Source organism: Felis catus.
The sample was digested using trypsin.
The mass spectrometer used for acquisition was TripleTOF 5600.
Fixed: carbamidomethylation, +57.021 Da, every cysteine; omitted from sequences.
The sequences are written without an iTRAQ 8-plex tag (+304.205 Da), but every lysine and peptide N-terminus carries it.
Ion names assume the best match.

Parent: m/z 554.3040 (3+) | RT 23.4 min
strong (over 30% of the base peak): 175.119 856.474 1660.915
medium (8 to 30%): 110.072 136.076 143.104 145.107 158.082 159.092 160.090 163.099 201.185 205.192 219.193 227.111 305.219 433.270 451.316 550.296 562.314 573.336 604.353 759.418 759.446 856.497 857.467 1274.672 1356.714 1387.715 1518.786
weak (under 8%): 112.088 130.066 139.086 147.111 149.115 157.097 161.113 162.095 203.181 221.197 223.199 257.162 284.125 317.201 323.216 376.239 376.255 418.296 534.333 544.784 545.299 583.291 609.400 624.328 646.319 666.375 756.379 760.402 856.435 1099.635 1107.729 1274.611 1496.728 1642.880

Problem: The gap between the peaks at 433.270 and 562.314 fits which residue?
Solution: A gap of 129.044 fits glutamate (E), residue mass 129.043.

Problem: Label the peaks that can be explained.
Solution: parent = 1660.915 | y(1) = 175.119 | y(7) = 856.474 | imm(W) = 159.092 | b(1) = 433.270 | b(2) = 562.314 | y(9)^2+ = 550.296 | y(6) = 759.418 | b(9) = 1387.715 | internal PGEWL = 583.291 | b(7)^2+ = 544.784 | y(2)-NH3 = 257.162 | internal PGE = 284.125 | imm(R-NH3) = 112.088

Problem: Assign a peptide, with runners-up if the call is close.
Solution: QESRPGEWLVR (prob. 99%)

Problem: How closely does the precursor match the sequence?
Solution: By calculation the m/z is 554.3073, which means an error of -5.9 ppm.

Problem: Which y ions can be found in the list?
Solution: y1, y6, y7 and y9.

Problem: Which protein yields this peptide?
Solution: Protein HTATIP2 (HTATIP2, A0ABI7Z7N9), residues 225 to 235.

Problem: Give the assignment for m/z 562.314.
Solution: The ion observed at m/z 562.314 is b(2). It represents the first 2 residues (QE), charge 1+.